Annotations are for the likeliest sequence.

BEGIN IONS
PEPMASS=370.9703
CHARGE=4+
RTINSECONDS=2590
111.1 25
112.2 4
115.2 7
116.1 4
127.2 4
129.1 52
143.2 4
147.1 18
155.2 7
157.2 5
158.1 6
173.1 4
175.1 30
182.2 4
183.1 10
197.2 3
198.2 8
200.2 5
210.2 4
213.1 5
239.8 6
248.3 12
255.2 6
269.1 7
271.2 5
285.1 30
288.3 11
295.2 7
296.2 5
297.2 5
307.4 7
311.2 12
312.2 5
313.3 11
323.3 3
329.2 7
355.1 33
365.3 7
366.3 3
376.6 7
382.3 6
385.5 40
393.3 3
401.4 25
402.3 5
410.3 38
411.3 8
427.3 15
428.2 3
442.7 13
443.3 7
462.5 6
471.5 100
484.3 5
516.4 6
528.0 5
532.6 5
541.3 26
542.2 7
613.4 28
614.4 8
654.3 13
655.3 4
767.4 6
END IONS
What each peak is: 158.1 -> y1-NH3, 175.1 -> y1, 182.2 -> b2-H2O, 183.1 -> b2-NH3, 200.2 -> b2, 288.3 -> y2, 295.2 -> b3-H2O, 313.3 -> b3, 385.5 -> y6++, 401.4 -> y3, 402.3 -> y3 iso1, 410.3 -> b4-NH3, 411.3 -> b4-NH3 iso1, 427.3 -> b4, 428.2 -> b4 iso1, 442.7 -> y7++, 471.5 -> y8++, 516.4 -> y4, 528.0 -> y9++, 541.3 -> b10++, 613.4 -> y5, 614.4 -> y5 iso1, 654.3 -> b12++
Top hit: KAINIGDRPDIIR (confidence 99%)
Mods: none
Calculated monoisotopic mass: 1479.8522 Da
Precursor mass error: -0.0 ppm
Bonds covered: 11 of 12
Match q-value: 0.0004
From protein: Phosphate regulon transcriptional regulatory protein PhoB (phoB, A0A147I0F8)
Measured neutral mass: 1479.852 Da
Residues whose order the peaks leave open: K1-A2

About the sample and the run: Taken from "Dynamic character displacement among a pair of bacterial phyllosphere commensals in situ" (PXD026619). The study's record names Rhizobium sp. Leaf68 and Sphingomonas sp. Leaf257. Proteolysis: trypsin. Instrument used: Orbitrap Fusion. Fragmentation used: HCD. The fragment scans are low resolution (about ±0.5 m/z).